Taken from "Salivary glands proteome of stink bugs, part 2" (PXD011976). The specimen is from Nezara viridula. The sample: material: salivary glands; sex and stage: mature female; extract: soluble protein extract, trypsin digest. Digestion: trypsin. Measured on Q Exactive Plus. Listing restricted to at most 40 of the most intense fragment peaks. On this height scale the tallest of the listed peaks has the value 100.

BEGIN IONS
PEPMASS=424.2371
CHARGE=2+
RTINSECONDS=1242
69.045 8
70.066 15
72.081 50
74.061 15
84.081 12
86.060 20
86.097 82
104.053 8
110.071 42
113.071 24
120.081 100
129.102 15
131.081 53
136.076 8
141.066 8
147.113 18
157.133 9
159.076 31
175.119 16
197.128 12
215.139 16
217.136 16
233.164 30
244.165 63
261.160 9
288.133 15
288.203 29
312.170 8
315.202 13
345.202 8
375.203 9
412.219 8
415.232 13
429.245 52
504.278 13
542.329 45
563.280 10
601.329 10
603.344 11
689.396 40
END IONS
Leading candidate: GTFINAPK
Reliability: very high, 99%
Mods: none
Theoretical neutral mass: 846.4600 Da
Precursor mass error: -0.4 ppm
Matched intensity: 68%
Backbone bonds with an ion: 6 of 7
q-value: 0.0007
Source protein: Uncharacterized protein (NEZAVI_LOCUS11039, A0A9P0MP64)
Residues: 925-932
Species: Nezara viridula
Measured neutral mass: 846.460 Da
Order taken from the database: G1-T2
Identified fragments:
immonium P: 70.066
immonium T: 74.061
immonium K-NH3: 84.081
immonium L/I: 86.097
immonium F: 120.081
y1-H2O: 129.102
a2: 131.081
b2-H2O: 141.066
y1: 147.113
b2: 159.076
internal-FI-CO: 233.164
y2: 244.165
internal-FI: 261.160
b3-H2O: 288.133
y3: 315.202
y6^2: 345.202
internal-FIN: 375.203
y4-NH3: 412.219
prec-H2O^2: 415.232
y4: 429.245
y5: 542.329
y6: 689.396